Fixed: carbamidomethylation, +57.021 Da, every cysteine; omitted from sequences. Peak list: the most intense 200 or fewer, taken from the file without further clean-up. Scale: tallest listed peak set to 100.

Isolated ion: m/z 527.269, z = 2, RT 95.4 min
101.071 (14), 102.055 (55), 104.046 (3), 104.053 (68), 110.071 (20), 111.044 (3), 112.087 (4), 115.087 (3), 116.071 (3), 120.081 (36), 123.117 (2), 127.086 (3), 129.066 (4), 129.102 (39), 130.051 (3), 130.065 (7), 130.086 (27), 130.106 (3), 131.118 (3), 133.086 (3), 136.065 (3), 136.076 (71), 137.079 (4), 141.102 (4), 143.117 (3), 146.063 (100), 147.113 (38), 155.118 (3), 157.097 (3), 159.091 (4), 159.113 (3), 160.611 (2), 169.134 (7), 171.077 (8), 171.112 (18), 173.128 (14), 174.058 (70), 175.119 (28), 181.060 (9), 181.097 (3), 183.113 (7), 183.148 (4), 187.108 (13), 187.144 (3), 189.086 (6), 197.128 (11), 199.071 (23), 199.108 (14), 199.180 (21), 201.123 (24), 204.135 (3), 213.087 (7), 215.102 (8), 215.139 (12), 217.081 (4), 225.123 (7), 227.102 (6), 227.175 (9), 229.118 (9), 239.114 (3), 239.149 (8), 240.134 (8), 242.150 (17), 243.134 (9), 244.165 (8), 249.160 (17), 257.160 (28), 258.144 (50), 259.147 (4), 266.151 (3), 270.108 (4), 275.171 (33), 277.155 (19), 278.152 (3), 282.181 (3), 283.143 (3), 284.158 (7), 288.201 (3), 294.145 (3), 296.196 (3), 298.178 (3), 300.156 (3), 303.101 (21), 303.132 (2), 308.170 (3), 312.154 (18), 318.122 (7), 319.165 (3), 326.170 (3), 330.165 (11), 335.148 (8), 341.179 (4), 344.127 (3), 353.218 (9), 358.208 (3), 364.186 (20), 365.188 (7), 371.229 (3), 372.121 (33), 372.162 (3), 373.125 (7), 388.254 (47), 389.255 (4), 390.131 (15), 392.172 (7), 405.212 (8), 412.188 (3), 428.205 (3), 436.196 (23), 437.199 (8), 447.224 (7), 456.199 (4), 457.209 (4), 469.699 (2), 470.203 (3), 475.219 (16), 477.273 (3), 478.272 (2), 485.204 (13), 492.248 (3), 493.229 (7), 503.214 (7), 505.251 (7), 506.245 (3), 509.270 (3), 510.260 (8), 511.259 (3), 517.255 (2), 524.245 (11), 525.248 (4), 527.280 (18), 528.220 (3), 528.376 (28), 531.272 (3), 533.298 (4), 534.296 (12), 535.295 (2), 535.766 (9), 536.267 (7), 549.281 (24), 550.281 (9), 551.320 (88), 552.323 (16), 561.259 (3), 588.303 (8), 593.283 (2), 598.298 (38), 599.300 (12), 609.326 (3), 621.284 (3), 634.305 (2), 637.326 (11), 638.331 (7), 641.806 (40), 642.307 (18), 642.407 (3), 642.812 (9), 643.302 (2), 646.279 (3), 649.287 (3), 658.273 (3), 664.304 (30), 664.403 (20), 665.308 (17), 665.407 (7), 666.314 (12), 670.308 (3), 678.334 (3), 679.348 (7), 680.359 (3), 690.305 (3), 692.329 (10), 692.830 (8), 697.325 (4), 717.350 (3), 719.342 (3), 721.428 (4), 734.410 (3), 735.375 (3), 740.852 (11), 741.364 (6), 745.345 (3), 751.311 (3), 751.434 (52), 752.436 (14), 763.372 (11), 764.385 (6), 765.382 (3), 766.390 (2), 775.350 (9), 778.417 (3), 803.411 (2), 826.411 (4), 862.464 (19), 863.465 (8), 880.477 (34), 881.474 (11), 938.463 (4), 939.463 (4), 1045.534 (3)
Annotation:
147.113 → y1 +K
275.171 → y2 +Q
388.254 → y3 +L
551.320 → y4 +Y
664.403 → y5 +I
751.434 → y6 +S
880.477 → y7 +E
174.058 → b1 +[Acetyl]-M
303.101 → b2 +E
390.131 → b3 +S
503.214 → b4 +I
129.102 → y1-H2O
130.086 → y1-NH3
257.160 → y2-H2O
258.144 → y2-NH3
371.229 → y3-NH3
534.296 → y4-NH3
734.410 → y6-NH3
862.464 → y7-H2O
372.121 → b3-H2O
485.204 → b4-H2O
146.063 → a1
475.219 → a4
173.128 → int(SI-CO)
183.113 → int(SI-H2O)
189.086 → int(ES-CO)
199.071 → int(ES-H2O)
201.123 → int(SI)
217.081 → int(ES)
242.150 → int(LQ)
249.160 → int(IY-CO)
277.155 → int(IY)
312.154 → int(ESI-H2O)
330.165 → int(ESI)
364.186 → int(SIY)
405.212 → int(YLQ)
477.273 → int(SIYL)
493.229 → int(ESIY)
101.071 → imm. Q
102.055 → imm. E
104.053 → imm. M
136.076 → imm. Y
137.079 → imm. Y isotope
259.147 → y2-NH3 isotope
365.188 → int(SIY) isotope
373.125 → b3-H2O isotope
389.255 → y3 isotope
535.295 → y4-NH3 isotope
552.323 → y4 isotope
665.407 → y5 isotope
752.436 → y6 isotope
863.465 → y7-H2O isotope
881.474 → y7 isotope
ID: [Acetyl]-MESIYLQK (near certain, 99%)
Modifications: acetylation on the N-terminus | Monoisotopic mass: 1052.5212 Da | Share of listed intensity explained: 55% | Bond coverage: 7 of 7 | Protein match: DPY30 domain-containing protein 1 (DYDC1, Q8WWB3) | Position in protein: 1-8 | Measured neutral mass: 1052.523 Da

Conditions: The sample is from Homo sapiens. Proteins were proteolysed with trypsin. Fragment ions were generated by HCD.